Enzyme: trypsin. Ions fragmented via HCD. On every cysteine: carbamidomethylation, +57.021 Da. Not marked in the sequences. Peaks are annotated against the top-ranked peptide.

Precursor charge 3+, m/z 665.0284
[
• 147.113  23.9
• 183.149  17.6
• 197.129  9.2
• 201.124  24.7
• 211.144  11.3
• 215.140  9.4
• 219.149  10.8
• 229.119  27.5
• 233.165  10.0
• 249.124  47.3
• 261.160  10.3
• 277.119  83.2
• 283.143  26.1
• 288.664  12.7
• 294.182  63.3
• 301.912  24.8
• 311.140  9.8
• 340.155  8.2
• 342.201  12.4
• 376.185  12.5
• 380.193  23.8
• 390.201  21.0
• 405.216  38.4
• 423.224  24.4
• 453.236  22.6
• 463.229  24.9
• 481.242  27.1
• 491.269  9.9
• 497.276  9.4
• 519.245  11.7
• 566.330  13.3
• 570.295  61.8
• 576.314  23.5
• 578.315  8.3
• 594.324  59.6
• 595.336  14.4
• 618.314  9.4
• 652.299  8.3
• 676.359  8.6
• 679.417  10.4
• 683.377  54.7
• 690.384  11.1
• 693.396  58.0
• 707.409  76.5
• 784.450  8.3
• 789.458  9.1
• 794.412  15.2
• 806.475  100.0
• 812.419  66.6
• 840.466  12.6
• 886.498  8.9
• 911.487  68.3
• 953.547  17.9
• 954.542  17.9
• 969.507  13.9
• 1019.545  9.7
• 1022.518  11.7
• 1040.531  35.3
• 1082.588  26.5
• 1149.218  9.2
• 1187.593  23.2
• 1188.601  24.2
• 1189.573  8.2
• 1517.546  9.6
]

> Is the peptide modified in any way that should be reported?
The answer is no.

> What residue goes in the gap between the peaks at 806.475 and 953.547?
The interval measures 147.072 and matches phenylalanine (F), residue mass 147.068.

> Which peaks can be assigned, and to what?
147.113 -> y1 +K; 294.182 -> y2 +F; 423.224 -> y3 +E; 570.295 -> y4 +F; 683.377 -> y5 +L; 812.419 -> y6 +E; 911.487 -> y7 +V; 1040.531 -> y8 +E; 1187.593 -> y9 +F; 211.144 -> b2 +IP; 594.324 -> b6; 707.409 -> b7 +L; 806.475 -> b8 +V; 953.547 -> b9 +F; 1082.588 -> b10 +E; 794.412 -> y6-H2O; 1022.518 -> y8-H2O; 405.216 -> b4-NH3; 576.314 -> b6-H2O; 690.384 -> b7-NH3; 789.458 -> b8-NH3; 183.149 -> a2; 566.330 -> a6; 679.417 -> a7; 197.129 -> TL-H2O internal; 201.124 -> EV-CO internal; 215.140 -> TL internal; 229.119 -> EV internal; 233.165 -> LF-CO internal; 249.124 -> FE-CO internal; 261.160 -> LF internal; 277.119 -> FE internal; 342.201 -> VEL internal; 376.185 -> VFE internal; 380.193 -> PPNA internal; 390.201 -> ELF internal; 481.242 -> PPNAT internal; 519.245 -> ELFE internal; 954.542 -> b9+i; 1188.601 -> y9+i

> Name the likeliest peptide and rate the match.
IPPNATLVFEVELFEFK
Confidence: 99%

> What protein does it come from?
Peptidyl-prolyl cis-trans isomerase FKBP4 (FKBP4, Q02790), residues 122 to 138.